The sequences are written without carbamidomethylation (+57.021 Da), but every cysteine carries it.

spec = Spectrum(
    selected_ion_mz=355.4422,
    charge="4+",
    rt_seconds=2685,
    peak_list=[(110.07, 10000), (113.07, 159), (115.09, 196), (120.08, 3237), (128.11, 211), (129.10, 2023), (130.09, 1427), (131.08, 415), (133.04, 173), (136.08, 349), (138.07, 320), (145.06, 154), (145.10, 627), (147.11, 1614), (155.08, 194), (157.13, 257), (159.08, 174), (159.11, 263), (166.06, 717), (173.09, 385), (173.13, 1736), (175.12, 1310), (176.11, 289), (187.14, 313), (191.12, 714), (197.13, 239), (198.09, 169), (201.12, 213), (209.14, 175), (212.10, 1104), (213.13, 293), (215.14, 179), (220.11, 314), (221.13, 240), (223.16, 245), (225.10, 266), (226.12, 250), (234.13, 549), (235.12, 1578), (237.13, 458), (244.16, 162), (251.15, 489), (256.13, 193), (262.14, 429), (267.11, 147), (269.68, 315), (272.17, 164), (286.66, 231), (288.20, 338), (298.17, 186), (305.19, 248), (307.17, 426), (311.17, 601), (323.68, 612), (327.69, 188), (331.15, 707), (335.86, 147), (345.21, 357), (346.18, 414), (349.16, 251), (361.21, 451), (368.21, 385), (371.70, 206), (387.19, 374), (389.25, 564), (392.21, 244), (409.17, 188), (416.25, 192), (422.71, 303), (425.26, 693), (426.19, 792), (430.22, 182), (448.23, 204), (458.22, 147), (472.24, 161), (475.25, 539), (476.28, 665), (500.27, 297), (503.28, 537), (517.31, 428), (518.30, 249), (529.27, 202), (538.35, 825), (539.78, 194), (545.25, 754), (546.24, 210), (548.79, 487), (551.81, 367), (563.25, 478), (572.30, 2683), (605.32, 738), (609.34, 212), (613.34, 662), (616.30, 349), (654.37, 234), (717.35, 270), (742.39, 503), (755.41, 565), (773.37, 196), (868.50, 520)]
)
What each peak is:
immonium H	110.07
y1	175.12
y6	755.41
y3	389.25
y8++	503.28
y7	868.50
y4	517.31
a2	131.08
y9+++	368.21
y9++	551.81
y2	288.20
y5	654.37
SAP internal	256.13
y5++	327.69
b2	159.08
y8+++	335.86
Plausible peptides: {"TGSAPHLTHQTLR": "confident"}
Calculated monoisotopic mass: 1417.7426 Da | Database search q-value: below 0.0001 | From protein: Queuine tRNA-ribosyltransferase accessory subunit 2 (Qtrt2, B8ZXI1) | Position in protein: 39-51 | Observed mass: 1417.740 Da | Order taken from the database: T1-G2, S3-A4
Probably co-isolated: SIFTSHSSAK (3+, m/z 355.52): y1 147.11, b2 201.12, y4 392.21, y5 529.27, y6 616.30, y7 717.35

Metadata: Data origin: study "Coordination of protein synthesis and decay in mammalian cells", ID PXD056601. Species of origin: Mus musculus. FASP digestion (TCEP reduction, iodoacetamide alkylation, trypsin/LysC), C18 StageTip desalting; nanoLC on 50 cm C18 column, 150 min gradient, Orbitrap Exploris 480, data-dependent HCD acquisition, label-free quantification. The peptides result from digestion with trypsin. These are HCD spectra acquired on Orbitrap Exploris 480.